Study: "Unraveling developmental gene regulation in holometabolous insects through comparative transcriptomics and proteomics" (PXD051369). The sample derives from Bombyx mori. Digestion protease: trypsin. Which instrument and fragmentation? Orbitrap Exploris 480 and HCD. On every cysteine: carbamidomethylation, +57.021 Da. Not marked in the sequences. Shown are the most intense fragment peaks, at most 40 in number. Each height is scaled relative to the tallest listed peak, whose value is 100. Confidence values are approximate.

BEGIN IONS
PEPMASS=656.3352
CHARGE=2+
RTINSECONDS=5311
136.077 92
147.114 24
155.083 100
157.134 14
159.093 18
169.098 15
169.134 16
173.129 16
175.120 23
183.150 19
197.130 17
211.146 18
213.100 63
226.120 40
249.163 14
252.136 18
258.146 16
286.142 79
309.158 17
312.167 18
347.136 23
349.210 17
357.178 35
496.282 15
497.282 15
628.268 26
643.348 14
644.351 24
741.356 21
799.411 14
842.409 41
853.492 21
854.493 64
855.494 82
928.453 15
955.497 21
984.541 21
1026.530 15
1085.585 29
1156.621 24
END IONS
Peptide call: DGLALTLSNDVHG 0.99
Precursor mass error: +7.0 ppm | Bonds covered: 7 of 12 | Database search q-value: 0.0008 | Residues whose order the peaks leave open: D1-L3, S8-D10, H12-G13
Matched peaks: y2 = 213.100, a3 = 258.146, b3 = 286.142, y3 = 312.167, b4 = 357.178, y6 = 628.268, y7 = 741.356, y8 = 842.409, y9 = 955.497, y10 = 1026.530